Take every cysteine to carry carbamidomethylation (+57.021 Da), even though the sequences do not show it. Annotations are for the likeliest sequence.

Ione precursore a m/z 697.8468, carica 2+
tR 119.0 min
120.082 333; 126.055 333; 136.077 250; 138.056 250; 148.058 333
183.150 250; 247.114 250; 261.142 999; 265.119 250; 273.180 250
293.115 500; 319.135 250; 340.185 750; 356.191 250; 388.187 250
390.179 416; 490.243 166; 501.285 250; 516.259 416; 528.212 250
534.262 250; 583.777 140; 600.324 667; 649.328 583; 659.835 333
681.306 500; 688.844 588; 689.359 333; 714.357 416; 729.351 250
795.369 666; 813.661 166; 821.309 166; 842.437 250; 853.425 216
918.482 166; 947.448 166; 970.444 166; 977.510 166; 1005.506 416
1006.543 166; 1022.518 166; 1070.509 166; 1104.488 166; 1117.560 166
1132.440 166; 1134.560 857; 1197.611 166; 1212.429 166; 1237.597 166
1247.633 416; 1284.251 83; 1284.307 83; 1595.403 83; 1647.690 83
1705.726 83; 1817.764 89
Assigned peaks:
| m/z | ion |
|---|---|
| 148.058 | y1+ +E |
| 261.142 | y2+ +I |
| 390.179 | y3+ +E |
| 600.324 | y5+ +PI |
| 714.357 | y6+ +N |
| 293.115 | b2+ +EY |
| 534.262 | b5+ +LAG |
| 795.369 | b7+ +FN |
| 1005.506 | b9+ +PI |
| 1134.560 | b10+ +E |
| 1247.633 | b11+ +I |
| 388.187 | b3-H2O+ |
| 265.119 | a2+ |
| 977.510 | a9+ |
| 688.844 | prec-H2O++ |
| 340.185 | int. PIE |
| 120.082 | F immonium |
| 136.077 | Y immonium |
Call: EYLAGFNPIEIE
Conf.: 0.99
PTMs: none; Calculated monoisotopic mass: 1393.6765 Da; Backbone bonds with an ion: 7 of 11; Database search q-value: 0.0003; Precursor neutral mass: 1393.679 Da; Cleavage: one end was not made by the enzyme

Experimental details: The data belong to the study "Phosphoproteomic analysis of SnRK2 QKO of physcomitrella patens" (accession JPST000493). Experimental condition: organism: Physcomitrella patens. The proteins underwent trypsin digestion. Recorded on TripleTOF 5600.